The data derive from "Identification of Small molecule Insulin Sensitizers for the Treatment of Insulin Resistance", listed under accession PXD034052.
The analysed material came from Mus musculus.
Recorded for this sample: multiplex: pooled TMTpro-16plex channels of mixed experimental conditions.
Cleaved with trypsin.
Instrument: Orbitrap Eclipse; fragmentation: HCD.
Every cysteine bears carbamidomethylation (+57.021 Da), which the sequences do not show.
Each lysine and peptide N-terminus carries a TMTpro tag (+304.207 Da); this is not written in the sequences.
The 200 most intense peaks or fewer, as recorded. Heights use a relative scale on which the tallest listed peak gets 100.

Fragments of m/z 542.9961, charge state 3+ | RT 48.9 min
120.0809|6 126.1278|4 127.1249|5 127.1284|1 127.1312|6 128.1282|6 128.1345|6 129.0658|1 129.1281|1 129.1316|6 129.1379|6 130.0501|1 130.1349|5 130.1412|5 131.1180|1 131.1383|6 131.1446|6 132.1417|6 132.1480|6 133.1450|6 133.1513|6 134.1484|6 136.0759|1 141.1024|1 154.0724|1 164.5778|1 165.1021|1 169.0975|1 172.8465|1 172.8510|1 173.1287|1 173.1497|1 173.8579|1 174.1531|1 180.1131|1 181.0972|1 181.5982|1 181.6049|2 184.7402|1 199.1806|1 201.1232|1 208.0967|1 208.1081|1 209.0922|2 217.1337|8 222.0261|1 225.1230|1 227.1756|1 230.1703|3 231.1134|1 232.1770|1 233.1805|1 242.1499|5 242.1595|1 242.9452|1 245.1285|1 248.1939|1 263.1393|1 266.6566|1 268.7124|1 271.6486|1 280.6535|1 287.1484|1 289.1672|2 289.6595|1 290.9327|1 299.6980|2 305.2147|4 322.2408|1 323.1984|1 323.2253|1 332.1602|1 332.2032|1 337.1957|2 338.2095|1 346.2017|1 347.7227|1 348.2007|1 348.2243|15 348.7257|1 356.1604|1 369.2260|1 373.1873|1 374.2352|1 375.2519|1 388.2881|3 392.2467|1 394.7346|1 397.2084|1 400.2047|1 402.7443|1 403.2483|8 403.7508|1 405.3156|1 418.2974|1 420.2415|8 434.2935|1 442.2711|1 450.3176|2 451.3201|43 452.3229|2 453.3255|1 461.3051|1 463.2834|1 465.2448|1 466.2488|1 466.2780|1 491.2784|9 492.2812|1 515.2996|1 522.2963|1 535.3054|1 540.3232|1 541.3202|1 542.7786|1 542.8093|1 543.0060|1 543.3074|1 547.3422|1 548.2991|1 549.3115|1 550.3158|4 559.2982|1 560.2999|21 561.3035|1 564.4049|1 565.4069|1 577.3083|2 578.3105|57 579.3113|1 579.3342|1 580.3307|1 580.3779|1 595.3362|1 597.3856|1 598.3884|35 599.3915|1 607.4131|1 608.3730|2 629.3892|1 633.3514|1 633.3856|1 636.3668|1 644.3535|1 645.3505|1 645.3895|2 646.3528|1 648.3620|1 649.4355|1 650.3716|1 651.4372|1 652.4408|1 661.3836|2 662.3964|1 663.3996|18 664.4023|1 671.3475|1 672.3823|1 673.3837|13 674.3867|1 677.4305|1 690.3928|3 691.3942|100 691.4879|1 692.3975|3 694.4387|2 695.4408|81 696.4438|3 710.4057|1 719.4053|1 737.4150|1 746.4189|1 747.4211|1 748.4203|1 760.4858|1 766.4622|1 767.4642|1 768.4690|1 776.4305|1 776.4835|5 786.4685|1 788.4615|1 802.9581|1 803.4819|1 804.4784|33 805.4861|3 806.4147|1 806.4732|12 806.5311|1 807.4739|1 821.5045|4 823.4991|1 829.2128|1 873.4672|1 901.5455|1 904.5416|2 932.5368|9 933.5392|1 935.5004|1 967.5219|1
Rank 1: DASLLQPFK
Chance of being right: 0.99
Other candidates: -
Molecular formula: C63[13C]14H125N13[15N]4O20
Precursor mass error: +1.6 ppm
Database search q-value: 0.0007
Protein: NAD kinase (Nadk, P58058)
Position in protein: 115-123
Precursor neutral mass: 1625.966 Da
Assigned peaks: 691.3942 b4, 695.4408 y3, 578.3105 b3, 451.3201 y1, 598.3884 y2, 804.4784 b5, 560.2999 b3-H2O, 663.3996 a4, 348.2243 y3++, 673.3837 b4-H2O, 806.4732 y4-NH3, 932.5368 b6, 491.2784 b2, 403.2483 y8+++, 420.2415 b1, 217.1337 PF-CO internal, 128.1345 tag reporter, 129.1316 tag reporter, 134.1484 tag reporter, 128.1282 tag reporter, 132.1417 tag reporter, 132.1480 tag reporter, 133.1450 tag reporter, 120.0809 Imm-F, 127.1312 tag reporter, 131.1383 tag reporter, 131.1446 tag reporter, 129.1379 tag reporter, 133.1513 tag reporter, 127.1249 tag reporter, 242.1499 LQ internal, 130.1349 tag reporter, 130.1412 tag reporter, 776.4835 a5, 550.3158 a3, 126.1278 tag reporter, 305.2147 whole tag, 692.3975 b4 iso1, 696.4438 y3 iso1, 805.4861 y4-H2O, 904.5416 a6, 299.6980 y2++, 452.3229 y1 iso1, 245.1285 PF internal, 677.4305 y3-H2O, 823.4991 y4, 199.1806 LL-CO internal, 392.2467 a1, 463.2834 a2, 664.4023 a4 iso1, 599.3915 y2 iso1, 227.1756 LL internal, 786.4685 b5-H2O, 579.3113 b3 iso1, 674.3867 b4-H2O iso1, 373.1873 QPF internal, 933.5392 b6 iso1, 561.3035 b3-H2O iso1, 348.7257 y3++ iso1, 807.4739 y4-NH3 iso1, 580.3779 y2-H2O, 173.1287 SL-CO internal, 492.2812 b2 iso1, 129.1281 tag reporter, 453.3255 y1 iso2, 127.1284 tag reporter, 201.1232 SL internal, 434.2935 y1-NH3